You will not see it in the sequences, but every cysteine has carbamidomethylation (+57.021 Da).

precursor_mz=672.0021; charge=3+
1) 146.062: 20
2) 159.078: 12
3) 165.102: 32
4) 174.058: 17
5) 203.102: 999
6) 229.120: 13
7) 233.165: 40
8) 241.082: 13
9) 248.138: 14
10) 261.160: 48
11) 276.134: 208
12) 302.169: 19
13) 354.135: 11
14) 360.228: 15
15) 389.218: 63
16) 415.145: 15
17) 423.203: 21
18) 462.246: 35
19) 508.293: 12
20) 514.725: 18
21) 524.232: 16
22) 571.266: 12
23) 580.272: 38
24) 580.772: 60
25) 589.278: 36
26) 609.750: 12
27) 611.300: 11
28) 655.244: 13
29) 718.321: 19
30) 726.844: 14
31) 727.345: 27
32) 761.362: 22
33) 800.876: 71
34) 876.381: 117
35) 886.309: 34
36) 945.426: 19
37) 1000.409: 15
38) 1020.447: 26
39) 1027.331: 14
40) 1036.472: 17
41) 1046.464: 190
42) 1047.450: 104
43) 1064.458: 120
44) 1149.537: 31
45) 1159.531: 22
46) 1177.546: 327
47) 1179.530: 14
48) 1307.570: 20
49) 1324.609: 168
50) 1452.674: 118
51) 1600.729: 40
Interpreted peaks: {"203.102": "y2 +PS", "302.169": "y3 +V", "159.078": "b2 +SA", "462.246": "b4 +FR", "761.362": "b7 +PSD", "876.381": "b8 +D", "1064.458": "b10 +ST", "1177.546": "b11 +L", "589.278": "b11(2+)", "1324.609": "b12 +F", "1452.674": "b13 +Q", "726.844": "b13(2+)", "1046.464": "b10-18", "1047.450": "b10-17", "524.232": "b10-17(2+)", "1159.531": "b11-18", "580.272": "b11-18(2+)", "580.772": "b11-17(2+)", "1307.570": "b12-17", "718.321": "b13-17(2+)", "1036.472": "a10", "233.165": "int(LF-28)", "248.138": "int(FQ-28)", "261.160": "int(LF)", "276.134": "int(FQ)", "360.228": "int(FLV)", "389.218": "int(LFQ)", "415.145": "int(PSDD)", "423.203": "int(FQF)"}
Top hit: SAFRPSDDSTLFQFLVPS
Certainty: very high, 99%
Also possible: none in contention
Mods: none
Cleavages seen: 10 of 17
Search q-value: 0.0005
Protein: Glycoside hydrolase family 125 protein (SMACR_07631, A0A8S8ZT88)
Position in protein: 308-325
Specificity: one end was not made by the enzyme
Order not fixed by the main ion series: S1-A2, F3-R4, P5-D7, S9-T10, F14-L15, P17-S18

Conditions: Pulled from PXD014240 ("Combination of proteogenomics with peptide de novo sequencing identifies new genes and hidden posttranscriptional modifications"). Biological source: Sordaria macrospora. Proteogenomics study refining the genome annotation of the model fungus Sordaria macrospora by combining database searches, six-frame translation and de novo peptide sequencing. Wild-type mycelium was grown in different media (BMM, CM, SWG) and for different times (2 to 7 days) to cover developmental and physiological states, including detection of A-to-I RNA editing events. Recorded for this sample: strain: R19027 (wild type); genotype: wild type; genome: PRJNA391581; material: mycelium; time: 7 days; medium: BMM liquid medium; method: trypsin digestion, pH 8. The peptides result from digestion with trypsin.